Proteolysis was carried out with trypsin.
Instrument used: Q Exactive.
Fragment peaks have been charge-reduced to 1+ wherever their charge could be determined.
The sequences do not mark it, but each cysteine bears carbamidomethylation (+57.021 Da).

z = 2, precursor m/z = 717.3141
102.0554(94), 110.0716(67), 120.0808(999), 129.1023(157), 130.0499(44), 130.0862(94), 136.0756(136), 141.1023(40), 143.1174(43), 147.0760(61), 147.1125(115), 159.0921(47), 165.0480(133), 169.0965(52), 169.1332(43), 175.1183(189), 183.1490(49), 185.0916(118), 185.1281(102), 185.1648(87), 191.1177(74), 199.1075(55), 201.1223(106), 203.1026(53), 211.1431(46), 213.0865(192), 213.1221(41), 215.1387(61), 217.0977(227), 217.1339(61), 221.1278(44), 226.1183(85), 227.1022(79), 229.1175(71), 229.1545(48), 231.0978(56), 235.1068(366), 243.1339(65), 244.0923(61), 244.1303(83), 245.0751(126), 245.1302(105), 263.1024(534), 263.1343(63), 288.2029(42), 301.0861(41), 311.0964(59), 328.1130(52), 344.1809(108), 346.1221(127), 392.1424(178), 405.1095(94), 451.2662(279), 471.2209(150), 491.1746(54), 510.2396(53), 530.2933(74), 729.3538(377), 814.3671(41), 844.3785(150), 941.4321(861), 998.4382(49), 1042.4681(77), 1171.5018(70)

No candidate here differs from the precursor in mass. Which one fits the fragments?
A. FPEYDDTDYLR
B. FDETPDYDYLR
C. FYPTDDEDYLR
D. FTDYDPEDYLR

Option B. The matched b and y ions number 4 for A, 10 for B, 3 for C and 3 for D.

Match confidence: confident
Assignments: 120.0808: imm F, 941.4321: y7+, 263.1024: b2+, 729.3538: y5+, 235.1068: a2+, 451.2662: y3+, 213.0865: internal-PD, 175.1183: y1+, 392.1424: b3+, 844.3785: y6+, 471.2209: y7++, 136.0756: imm Y, 346.1221: internal-DET, 245.0751: internal-DE, 185.0916: internal-PD-CO, 102.0554: imm E, 1042.4681: y8+, 231.0978: internal-ET, 199.1075: internal-TP, 491.1746: internal-PDYD, 203.1026: internal-ET-CO, 328.1130: internal-DET-H2O, 288.2029: y2+